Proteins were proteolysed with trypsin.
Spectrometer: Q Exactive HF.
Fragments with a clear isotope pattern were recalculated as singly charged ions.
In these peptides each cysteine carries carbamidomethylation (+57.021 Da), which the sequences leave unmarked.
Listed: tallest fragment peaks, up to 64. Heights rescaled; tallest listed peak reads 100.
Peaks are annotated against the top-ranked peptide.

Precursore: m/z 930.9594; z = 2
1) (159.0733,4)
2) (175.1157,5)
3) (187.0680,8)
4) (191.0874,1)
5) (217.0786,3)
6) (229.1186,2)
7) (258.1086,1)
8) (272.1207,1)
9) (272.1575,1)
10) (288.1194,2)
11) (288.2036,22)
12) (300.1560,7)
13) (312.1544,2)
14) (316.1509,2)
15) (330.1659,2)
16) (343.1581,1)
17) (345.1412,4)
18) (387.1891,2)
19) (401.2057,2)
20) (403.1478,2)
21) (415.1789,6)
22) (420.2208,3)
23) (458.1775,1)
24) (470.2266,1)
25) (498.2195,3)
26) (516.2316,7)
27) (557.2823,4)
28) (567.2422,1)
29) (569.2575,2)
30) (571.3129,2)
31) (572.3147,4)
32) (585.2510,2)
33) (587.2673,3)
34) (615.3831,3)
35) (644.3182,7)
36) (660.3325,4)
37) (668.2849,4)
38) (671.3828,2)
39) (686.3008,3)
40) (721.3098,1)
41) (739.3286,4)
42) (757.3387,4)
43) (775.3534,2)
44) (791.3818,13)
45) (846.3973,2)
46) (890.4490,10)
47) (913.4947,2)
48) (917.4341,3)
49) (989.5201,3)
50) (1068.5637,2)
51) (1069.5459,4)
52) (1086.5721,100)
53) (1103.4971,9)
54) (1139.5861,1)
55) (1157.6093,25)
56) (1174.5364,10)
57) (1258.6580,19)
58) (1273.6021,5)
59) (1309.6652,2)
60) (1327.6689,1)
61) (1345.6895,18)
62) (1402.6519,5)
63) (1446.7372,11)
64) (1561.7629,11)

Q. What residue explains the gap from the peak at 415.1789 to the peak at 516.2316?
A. Spacing 101.0527 -> threonine (T), residue mass 101.0477.

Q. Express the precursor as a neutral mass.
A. 1859.904 Da = 2 × (m/z − 1.00728).

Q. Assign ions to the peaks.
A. 420.2208 -> y4+, 557.2823 -> y5+ +H, 644.3182 -> y6+ +S, 791.3818 -> y7+ +F, 890.4490 -> y8+ +V, 989.5201 -> y9+ +V, 1086.5721 -> y10+ +P, 1157.6093 -> y11+ +A, 1258.6580 -> y12+ +T, 1345.6895 -> y13+ +S, 1446.7372 -> y14+ +T, 1561.7629 -> y15+ +D, 300.1560 -> b3+ +DAL, 415.1789 -> b4+ +D, 516.2316 -> b5+ +T, 775.3534 -> b8+ +STA, 1068.5637 -> y10-H2O+, 1069.5459 -> y10-NH3+, 1327.6689 -> y13-H2O+, 498.2195 -> b5-H2O+, 585.2510 -> b6-H2O+, 686.3008 -> b7-H2O+, 757.3387 -> b8-H2O+, 387.1891 -> a4+, 229.1186 -> int. LD, 312.1544 -> int. LDT-H2O, 330.1659 -> int. LDT, 401.2057 -> int. ALDT

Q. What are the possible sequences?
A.
  DALDTSTAPVVFSHSSAR - confident, 99%

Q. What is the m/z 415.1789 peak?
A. The signal at m/z 415.1789 corresponds to b4+, namely the first 4 residues (DALD), charge 1+.

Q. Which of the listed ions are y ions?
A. y4, y5, y6, y7, y8, y9, y10, y11, y12, y13, y14 and y15.

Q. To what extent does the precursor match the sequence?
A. m/z calculated: 930.9580. Resulting error: +1.6 ppm.